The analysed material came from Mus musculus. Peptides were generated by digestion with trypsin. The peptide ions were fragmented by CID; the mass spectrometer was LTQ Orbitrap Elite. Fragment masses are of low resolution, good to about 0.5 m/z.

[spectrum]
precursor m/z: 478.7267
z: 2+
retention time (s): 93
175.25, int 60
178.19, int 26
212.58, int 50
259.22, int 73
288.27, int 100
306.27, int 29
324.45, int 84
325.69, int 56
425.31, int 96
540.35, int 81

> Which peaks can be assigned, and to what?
{"y1": 175.25, "y2": 288.27, "b4": 425.31, "b5": 540.35, "b3-H2O": 306.27}

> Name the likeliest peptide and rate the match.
{"ADHTDEIR": "very strong, 98%"}

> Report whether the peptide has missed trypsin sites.
Missed cleavages: none.